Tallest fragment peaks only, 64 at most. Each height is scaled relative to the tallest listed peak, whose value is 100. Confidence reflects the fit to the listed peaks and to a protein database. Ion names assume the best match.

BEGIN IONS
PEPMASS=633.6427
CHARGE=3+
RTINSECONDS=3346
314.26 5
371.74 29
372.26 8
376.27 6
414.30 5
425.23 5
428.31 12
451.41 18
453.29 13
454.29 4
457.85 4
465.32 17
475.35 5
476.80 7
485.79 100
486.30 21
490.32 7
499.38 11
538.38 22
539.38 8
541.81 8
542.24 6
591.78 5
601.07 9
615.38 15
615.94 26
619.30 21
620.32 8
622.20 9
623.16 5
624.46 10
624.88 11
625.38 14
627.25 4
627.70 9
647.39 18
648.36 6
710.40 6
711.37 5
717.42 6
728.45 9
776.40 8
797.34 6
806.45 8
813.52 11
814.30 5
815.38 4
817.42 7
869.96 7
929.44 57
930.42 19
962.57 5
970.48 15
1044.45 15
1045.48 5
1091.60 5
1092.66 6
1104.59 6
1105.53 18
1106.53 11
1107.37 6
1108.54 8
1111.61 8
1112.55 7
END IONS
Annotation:
y6: 717.42
y8: 929.44
y8++: 465.32
y9: 1044.45
b2: 499.38
b3: 627.25
b3++: 314.26
b4++: 371.74
b5++: 428.31
b6: 970.48
b6++: 485.79
b8++: 591.78
b12++: 806.45
y8 13C: 930.42
y9 13C: 1045.48
Proposed peptide: [TMTpro]-GHQDLDPDNEGELR
Probability correct: 0.99
Not ruled out: none
PTMs: a TMTpro tag on the N-terminus; Formula: C72[13C]7H124N22[15N]2O30; Precursor mass error: -1.5 ppm; Backbone bonds with an ion: 7 of 13; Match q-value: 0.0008; Neutral mass: 1897.906 Da

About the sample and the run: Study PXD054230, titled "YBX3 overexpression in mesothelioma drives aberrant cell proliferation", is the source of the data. Sample species: Homo sapiens. The sample: material: cultured cells; extract: OOPS interface (RNA-bound proteins); mixed conditions: mesothelioma patient-derived cell lines 7T, 8T, 13T and healthy primary control cells. The proteins underwent trypsin digestion. Instrument: Orbitrap Fusion Lumos (fragmentation by CID). Fragment tolerance: 0.5 m/z.